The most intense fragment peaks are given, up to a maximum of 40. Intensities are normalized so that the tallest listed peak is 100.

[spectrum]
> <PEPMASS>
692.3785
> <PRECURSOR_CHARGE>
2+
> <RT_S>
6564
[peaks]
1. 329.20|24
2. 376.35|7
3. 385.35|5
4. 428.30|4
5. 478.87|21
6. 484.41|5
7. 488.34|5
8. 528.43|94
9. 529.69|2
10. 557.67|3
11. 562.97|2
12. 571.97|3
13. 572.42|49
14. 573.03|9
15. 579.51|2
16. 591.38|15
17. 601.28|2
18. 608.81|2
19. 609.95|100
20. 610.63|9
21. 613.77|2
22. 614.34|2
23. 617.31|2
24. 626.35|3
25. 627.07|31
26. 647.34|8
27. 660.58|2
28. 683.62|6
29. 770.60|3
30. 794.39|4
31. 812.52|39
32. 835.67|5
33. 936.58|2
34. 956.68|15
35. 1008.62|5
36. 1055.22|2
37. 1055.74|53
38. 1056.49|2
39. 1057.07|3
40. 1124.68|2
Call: [TMTpro]-APVPTGEVYF
P(correct): 0.99
Mods: a TMTpro tag on the N-terminus; Molecular formula: C60[13C]7H99N11[15N]2O18; Error: +1.3 ppm; Matched intensity: 38%; Organism: Mus musculus; Stretches of unproven order: P2-V3, P4-T5, G6-E7, Y9-F10
Interpreted peaks: 329.20 -> y2+; 428.30 -> y3+; 614.34 -> y5+; 812.52 -> y7+; 1008.62 -> y9+; 376.35 -> b1+; 572.42 -> b3+; 770.60 -> b5+; 956.68 -> b7+; 1055.74 -> b8+; 794.39 -> y7-H2O+; 683.62 -> p-H2O++

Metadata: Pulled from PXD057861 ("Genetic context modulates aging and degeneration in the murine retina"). The analysed material came from Mus musculus. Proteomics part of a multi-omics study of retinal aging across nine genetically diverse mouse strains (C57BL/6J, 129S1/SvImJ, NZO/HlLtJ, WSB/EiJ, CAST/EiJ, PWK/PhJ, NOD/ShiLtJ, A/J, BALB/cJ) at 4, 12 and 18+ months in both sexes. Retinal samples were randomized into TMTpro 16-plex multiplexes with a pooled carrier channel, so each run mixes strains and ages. The sample: material: retina; mixed conditions: nine mouse strains at 4, 12 and 18 months, both sexes, plus pooled carrier channel. For digestion, trypsin was used. Tandem mass spectra were obtained on Orbitrap Eclipse by means of CID fragmentation. Low-resolution MS/MS; allow 0.5 m/z on fragment masses.